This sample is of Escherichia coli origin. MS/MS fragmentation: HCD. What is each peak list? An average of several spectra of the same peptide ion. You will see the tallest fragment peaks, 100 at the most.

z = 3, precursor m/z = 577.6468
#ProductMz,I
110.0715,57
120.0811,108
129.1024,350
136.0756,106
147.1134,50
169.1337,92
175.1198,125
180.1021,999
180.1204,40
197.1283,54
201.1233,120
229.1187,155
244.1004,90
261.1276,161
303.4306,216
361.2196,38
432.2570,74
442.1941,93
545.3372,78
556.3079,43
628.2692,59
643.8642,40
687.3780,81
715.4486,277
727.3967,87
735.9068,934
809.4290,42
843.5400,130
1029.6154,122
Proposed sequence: LM[+15.9949]PSEQWKGIIAVSR
P(correct): 99%
Runners-up: none found
Elemental formula: C77H127N21O22S
Matched intensity: 51%
From protein: Xanthine-guanine phosphoribosyltransferase (gpt, P0A9M5)
Location: 23-37
Order taken from the database: E5-Q6, G9-I10, V13-S14
Ion assignments: y1 at 175.1198; y3 at 361.2196; y4 at 432.2570; y5 at 545.3372; y7 at 715.4486; y8 at 843.5400; y9 at 1029.6154; y11(2+) at 643.8642; y12(2+) at 687.3780; y13(2+) at 735.9068; y14(2+) at 809.4290; b2 at 261.1276; y13-17(2+) at 727.3967; b2-64 at 197.1283; precursor-64(3+) at 556.3079; internal-PSEQ at 442.1941; internal-PSEQW at 628.2692